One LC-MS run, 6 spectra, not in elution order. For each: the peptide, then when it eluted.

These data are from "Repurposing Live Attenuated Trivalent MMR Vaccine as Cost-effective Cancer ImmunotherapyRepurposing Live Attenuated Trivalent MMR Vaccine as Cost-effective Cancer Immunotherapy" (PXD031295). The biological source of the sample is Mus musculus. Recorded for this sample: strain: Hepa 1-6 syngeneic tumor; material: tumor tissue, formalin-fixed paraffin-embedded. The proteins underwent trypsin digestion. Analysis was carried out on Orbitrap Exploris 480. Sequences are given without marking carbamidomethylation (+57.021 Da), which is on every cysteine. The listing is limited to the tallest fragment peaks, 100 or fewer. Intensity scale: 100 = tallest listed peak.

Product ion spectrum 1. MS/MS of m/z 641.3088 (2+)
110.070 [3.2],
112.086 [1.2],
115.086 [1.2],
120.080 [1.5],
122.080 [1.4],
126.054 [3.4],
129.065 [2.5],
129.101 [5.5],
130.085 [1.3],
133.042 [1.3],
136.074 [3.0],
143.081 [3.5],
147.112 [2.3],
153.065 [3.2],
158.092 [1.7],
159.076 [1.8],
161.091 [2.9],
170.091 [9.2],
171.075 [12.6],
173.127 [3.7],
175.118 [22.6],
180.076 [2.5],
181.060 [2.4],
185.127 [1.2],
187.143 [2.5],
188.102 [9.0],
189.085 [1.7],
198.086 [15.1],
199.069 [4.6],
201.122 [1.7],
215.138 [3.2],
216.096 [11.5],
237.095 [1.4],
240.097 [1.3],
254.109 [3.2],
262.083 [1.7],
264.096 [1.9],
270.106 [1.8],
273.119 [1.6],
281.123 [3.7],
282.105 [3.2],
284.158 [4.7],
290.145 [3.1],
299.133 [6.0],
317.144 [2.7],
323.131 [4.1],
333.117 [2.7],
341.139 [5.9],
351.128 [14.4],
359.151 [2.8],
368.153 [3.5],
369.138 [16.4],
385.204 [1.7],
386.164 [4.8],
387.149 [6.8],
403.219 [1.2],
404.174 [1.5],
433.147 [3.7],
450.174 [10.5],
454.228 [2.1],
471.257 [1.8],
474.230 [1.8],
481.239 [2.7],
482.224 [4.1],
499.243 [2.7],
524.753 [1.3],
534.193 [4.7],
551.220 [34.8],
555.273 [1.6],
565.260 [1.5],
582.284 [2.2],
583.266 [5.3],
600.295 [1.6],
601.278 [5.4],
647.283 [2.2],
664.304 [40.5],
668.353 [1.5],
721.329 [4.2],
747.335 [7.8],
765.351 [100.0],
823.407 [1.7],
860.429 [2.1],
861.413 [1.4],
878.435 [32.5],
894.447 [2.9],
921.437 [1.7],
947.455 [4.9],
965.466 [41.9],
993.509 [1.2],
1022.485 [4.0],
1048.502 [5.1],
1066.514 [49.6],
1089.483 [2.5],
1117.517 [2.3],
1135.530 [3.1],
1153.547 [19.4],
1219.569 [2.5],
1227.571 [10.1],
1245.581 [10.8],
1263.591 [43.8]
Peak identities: y1 +R at 175.12, y2 +D at 290.15, y3 +C at 450.17, y4 +T at 551.22, y5 +L at 664.30, y6 +T at 765.35, y7 +L at 878.44, y8 +S at 965.47, y9 +T at 1066.51, y10 +S at 1153.55, b2 +QS at 216.10, b3 +T at 317.14, b4 +S at 404.17, y1-NH3 at 158.09, y2-NH3 at 273.12, y3-NH3 at 433.15, y4-NH3 at 534.19, y5-NH3 at 647.28, y6-H2O at 747.34, y7-H2O at 860.43, y7-NH3 at 861.41, y8-H2O at 947.46, y8-H2O^2+ at 474.23, y9-H2O at 1048.50, y9-H2O^2+ at 524.75, y10-H2O at 1135.53, b2-H2O at 198.09, b2-NH3 at 199.07, b3-H2O at 299.13, b4-H2O at 386.16, b4-NH3 at 387.15, b5-H2O at 499.24, b6-H2O at 600.30, b6-NH3 at 601.28, b10-H2O at 1089.48, a2 at 188.10, int. ST-CO at 161.09, int. ST-H2O at 171.08, int. SL-CO at 173.13, int. LT-CO at 187.14, int. ST at 189.09, int. SL at 201.12, int. LT at 215.14, int. TC at 262.08, int. TSLT at 403.22, imm(R-NH3) at 112.09, imm(C(cam)) at 133.04
Shortlist: {"QSTSLTLTCDR": "99%"}
tR = 16.4 min

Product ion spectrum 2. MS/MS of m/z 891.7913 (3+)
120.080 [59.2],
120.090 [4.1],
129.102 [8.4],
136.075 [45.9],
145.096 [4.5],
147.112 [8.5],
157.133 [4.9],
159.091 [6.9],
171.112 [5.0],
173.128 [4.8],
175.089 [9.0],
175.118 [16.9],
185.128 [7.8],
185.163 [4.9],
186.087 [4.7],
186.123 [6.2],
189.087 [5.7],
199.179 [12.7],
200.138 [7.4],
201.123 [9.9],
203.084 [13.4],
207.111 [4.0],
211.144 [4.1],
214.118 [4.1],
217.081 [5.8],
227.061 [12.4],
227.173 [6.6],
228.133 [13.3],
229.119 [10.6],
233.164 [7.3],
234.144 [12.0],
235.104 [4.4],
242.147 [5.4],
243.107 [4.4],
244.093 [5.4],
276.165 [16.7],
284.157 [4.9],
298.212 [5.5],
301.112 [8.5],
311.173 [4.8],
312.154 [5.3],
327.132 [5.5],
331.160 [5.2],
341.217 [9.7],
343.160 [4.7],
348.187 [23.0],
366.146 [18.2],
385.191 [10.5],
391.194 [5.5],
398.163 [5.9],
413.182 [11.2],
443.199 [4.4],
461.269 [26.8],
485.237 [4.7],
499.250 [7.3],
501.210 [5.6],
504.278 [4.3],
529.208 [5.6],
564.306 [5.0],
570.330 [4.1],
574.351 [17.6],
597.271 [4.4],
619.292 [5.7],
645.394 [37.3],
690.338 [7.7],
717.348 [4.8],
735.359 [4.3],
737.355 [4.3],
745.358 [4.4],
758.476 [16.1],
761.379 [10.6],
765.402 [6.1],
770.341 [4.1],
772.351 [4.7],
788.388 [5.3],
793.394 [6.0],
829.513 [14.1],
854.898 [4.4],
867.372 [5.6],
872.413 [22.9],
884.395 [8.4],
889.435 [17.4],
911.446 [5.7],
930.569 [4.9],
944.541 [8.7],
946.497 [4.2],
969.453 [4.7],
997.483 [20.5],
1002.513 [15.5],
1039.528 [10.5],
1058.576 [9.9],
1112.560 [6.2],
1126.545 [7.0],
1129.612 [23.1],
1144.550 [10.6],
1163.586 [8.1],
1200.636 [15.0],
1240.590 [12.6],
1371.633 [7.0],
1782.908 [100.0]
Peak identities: y1 +K at 147.11, y2 +S at 234.14, y3 +N at 348.19, y4 +L at 461.27, y5 +L at 574.35, y6 +A at 645.39, y7 +I at 758.48, y8 +A at 829.51, y9 +D at 944.54, y10 +N at 1058.58, y11 +A at 1129.61, y12 +A at 1200.64, y15^2+ +LDT at 765.40, b2 +MA at 203.08, b3 +Y at 366.15, b4 +Y at 529.21, b6 +LQ at 770.34, b7 +N at 884.40, b8 +L at 997.48, b9 +F at 1144.55, y1-H2O at 129.10, y3-NH3 at 331.16, b7-NH3 at 867.37, b9-H2O at 1126.55, b10-NH3 at 1240.59, a2 at 175.09, int. AI-CO at 157.13, int. AI at 185.13, int. AN at 186.09, int. DT-CO at 189.09, int. LL-CO at 199.18, int. NL-CO at 200.14, int. LD-CO at 201.12, int. AY-CO at 207.11, int. DT at 217.08, int. LL at 227.17, int. NL at 228.13, int. LD at 229.12, int. AY at 235.10, int. LQ at 242.15, int. QN at 243.11, int. IAL at 298.21, int. AND at 301.11, int. YY at 327.13, int. LLN at 341.22, imm(F) at 120.08, imm(Y) at 136.08
Shortlist: {"MAYYLQNLFLDTAANDAIALLNSK": "99%"}
tR = 50.5 min

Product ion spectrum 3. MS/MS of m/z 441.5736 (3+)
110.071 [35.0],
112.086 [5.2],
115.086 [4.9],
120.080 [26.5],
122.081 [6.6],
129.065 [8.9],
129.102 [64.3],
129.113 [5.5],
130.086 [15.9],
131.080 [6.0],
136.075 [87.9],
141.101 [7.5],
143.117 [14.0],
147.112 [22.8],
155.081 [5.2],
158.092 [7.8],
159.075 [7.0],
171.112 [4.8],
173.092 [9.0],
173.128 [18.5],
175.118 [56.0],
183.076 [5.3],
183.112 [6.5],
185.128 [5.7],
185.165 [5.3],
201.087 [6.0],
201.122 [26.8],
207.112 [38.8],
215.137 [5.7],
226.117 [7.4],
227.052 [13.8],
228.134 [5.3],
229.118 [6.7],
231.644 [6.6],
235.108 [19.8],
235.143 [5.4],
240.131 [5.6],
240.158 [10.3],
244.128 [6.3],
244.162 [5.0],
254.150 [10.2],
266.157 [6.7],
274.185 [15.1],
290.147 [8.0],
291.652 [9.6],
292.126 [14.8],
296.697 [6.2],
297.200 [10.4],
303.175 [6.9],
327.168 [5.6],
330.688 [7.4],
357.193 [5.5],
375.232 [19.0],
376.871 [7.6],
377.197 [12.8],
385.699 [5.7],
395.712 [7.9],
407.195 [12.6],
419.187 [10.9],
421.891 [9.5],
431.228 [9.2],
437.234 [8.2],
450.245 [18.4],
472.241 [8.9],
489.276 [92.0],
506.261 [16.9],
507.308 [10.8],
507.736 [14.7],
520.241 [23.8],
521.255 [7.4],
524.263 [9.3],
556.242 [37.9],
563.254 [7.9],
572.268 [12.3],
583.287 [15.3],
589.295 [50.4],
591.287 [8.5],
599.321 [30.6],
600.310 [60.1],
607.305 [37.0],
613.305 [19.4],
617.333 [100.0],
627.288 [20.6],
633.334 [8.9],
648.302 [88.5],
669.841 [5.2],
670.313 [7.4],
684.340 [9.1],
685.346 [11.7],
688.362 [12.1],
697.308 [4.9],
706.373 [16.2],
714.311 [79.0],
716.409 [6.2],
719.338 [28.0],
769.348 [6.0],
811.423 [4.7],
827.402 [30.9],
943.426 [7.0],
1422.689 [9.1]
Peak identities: y1 +R at 175.12, y2 +V at 274.19, y3 +T at 375.23, y4 +N at 489.28, y5 +Q at 617.33, y6 +V at 716.41, b2 +DK at 244.13, b3 +Y at 407.20, b4 +V at 506.26, b5 +T at 607.31, b6 +V at 706.37, y1-NH3 at 158.09, y4-NH3 at 472.24, y5-H2O at 599.32, y5-NH3 at 600.31, y8-NH3^2+ at 450.25, b2-H2O at 226.12, b5-H2O at 589.30, b6-H2O at 688.36, imm(R-NH3) at 112.09, imm(R) at 129.11, imm(Y) at 136.08
Shortlist: {"DKYVTVQNTVR": "99%"}
Further peaks fit a co-eluting peptide: KHQLLEADISAHEDR (4+), giving b2 at 266.16, y2 at 290.15, y3 at 419.19, y4 at 556.24, y6 at 714.31, y7 at 827.40
tR = 12.6 min

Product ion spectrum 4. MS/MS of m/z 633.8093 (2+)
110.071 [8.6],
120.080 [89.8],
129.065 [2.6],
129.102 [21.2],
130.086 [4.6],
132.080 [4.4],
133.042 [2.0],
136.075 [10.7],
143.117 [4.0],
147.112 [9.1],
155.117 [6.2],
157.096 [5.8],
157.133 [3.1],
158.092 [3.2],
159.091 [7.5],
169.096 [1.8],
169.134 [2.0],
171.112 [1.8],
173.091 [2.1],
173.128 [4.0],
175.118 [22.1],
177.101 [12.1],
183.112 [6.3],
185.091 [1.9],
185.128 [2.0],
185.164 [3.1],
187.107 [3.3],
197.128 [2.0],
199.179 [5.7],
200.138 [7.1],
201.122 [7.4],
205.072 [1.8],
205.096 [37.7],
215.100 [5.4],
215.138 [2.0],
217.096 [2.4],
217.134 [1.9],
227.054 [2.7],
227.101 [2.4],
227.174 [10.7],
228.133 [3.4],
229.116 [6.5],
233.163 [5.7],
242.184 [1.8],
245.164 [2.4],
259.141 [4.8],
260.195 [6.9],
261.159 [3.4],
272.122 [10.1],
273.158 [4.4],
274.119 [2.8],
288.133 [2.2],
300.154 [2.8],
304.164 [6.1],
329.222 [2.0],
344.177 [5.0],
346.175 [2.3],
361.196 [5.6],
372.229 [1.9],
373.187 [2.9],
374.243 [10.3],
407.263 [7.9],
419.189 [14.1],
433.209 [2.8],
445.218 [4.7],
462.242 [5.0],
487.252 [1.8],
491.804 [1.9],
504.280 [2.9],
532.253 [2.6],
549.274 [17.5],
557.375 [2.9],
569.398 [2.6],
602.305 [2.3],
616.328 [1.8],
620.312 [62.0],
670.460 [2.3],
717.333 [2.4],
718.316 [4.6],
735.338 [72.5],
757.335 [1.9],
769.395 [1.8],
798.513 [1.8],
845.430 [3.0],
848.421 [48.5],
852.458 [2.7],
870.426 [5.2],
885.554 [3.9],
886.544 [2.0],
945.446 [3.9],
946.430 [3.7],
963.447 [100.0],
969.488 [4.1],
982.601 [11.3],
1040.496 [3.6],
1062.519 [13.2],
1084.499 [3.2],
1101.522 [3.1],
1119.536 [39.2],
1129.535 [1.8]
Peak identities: y1 +R at 175.12, y2 +W at 361.20, y3 +T at 462.24, y4 +S at 549.27, y5 +A at 620.31, y6 +D at 735.34, y7 +L at 848.42, y8 +D at 963.45, y9 +V at 1062.52, y10 +G at 1119.54, b2 +FG at 205.10, b3 +V at 304.16, b4 +D at 419.19, y1-NH3 at 158.09, y3-NH3 at 445.22, y4-NH3 at 532.25, y5-H2O at 602.31, y6-H2O at 717.33, y6-NH3 at 718.32, y8-H2O at 945.45, y10-H2O at 1101.52, a2 at 177.10, int. GV-CO at 129.10, int. GV at 157.10, int. VD-CO at 187.11, int. DL-CO at 201.12, int. VD at 215.10, int. DL at 229.12, int. GVD at 272.12, int. TW at 288.13, int. LDA at 300.15, imm(F) at 120.08, imm(W) at 159.09
Shortlist: {"FGVDLDASTWR": "99%"}
tR = 38.4 min

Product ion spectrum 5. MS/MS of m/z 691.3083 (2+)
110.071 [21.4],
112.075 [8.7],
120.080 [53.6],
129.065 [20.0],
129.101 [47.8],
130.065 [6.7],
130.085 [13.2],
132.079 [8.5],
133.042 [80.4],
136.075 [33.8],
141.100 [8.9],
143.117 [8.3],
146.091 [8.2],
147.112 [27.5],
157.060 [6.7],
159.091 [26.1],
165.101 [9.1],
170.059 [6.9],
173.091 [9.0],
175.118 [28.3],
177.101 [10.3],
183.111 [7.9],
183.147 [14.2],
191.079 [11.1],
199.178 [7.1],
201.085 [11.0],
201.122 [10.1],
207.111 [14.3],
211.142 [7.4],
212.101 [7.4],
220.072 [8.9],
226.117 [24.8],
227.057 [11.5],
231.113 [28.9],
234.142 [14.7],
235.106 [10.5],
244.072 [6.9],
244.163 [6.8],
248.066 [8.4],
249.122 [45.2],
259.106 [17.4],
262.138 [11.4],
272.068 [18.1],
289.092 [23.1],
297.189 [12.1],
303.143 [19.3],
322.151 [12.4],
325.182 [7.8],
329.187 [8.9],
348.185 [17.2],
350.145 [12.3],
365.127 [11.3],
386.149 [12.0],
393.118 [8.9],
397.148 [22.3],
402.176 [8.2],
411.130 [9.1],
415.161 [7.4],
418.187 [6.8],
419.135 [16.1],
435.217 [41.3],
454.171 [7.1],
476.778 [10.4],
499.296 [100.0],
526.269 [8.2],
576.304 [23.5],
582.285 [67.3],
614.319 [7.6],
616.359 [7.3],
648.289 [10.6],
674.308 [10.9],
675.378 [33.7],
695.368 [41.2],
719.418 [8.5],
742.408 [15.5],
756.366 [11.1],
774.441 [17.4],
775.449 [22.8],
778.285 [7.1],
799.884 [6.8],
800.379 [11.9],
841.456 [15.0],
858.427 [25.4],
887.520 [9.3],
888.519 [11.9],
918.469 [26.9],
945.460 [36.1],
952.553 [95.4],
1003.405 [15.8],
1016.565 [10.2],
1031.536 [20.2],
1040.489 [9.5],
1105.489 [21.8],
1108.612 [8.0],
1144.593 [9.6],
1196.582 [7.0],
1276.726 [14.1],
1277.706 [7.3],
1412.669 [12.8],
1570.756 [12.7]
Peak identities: y1 +K at 147.11, y2 +S at 234.14, y3 +N at 348.19, y4 +S at 435.22, y5 +F at 582.29, y6 +I at 695.37, y7 +Y at 858.43, y8 +S at 945.46, y9 +C at 1105.49, y1-H2O at 129.10, y1-NH3 at 130.09, y4-NH3 at 418.19, b2-H2O at 259.11, b3-H2O at 419.14, a2 at 249.12, int. CSY-H2O at 393.12, int. CSY at 411.13, imm(F) at 120.08, imm(C(cam)) at 133.04, imm(Y) at 136.08
Shortlist: {"EFCSYIFSNSK": "99%"}
tR = 32.1 min

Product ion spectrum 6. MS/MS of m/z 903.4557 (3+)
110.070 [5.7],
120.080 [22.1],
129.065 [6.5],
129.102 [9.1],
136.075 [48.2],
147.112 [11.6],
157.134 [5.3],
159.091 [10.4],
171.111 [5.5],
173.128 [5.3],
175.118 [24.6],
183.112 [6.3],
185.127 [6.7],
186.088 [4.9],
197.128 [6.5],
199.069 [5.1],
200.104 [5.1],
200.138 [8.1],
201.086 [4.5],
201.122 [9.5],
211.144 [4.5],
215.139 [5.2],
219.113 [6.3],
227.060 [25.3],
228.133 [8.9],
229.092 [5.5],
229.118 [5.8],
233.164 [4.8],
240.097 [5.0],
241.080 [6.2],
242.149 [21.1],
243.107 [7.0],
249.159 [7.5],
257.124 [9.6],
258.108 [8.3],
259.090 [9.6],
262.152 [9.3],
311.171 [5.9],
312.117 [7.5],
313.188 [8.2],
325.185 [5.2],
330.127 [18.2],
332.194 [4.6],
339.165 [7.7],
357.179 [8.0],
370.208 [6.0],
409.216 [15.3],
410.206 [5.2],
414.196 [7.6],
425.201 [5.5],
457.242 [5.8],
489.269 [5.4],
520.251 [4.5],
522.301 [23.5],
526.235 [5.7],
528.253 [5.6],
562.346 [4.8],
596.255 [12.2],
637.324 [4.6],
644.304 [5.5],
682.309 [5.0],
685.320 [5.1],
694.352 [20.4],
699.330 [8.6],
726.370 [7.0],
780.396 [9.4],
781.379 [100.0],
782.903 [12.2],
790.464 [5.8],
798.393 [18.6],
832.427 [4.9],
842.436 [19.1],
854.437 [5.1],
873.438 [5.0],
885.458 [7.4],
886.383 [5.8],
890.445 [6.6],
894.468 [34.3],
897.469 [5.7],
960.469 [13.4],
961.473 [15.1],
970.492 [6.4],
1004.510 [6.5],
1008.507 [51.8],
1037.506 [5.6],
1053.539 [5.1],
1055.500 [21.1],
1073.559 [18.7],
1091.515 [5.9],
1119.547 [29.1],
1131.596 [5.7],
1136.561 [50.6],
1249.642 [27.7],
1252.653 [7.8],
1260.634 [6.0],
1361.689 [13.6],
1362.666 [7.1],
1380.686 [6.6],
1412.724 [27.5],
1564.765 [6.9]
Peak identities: y1 +R at 175.12, y2 +S at 262.15, y3 +F at 409.22, y4 +I at 522.30, y5 +D at 637.32, y6 +G at 694.35, y7 +S at 781.38, y8 +I at 894.47, y9 +N at 1008.51, y10 +Q at 1136.56, y11 +L at 1249.64, y12 +Y at 1412.72, b2 +EE at 259.09, b3 +A at 330.13, b6 +IQQ at 699.33, b7 +V at 798.39, b10 +ADA at 1055.50, y6-NH3^2+ at 339.17, y10-NH3 at 1119.55, y15-NH3^2+ at 854.44, b2-H2O at 241.08, b3-H2O at 312.12, b4-H2O at 425.20, b6-NH3 at 682.31, b7-H2O at 780.40, b10-H2O at 1037.51, int. AI-CO at 157.13, int. VA at 171.11, int. IS-CO at 173.13, int. IS-H2O at 183.11, int. AI at 185.13, int. QV-CO at 200.14, int. EA at 201.09, int. IS at 201.12, int. QV at 228.13, int. DI at 229.12, int. IQ at 242.15, int. QN at 243.11, int. QQ at 257.12, int. ADA at 258.11, int. AIQ at 313.19, int. IQQ at 370.21, int. QVAD at 414.20, imm(F) at 120.08, imm(Y) at 136.08
Shortlist: {"EEAIQQVADALQYLQNISGDIFSR": "99%"}
tR = 51.0 min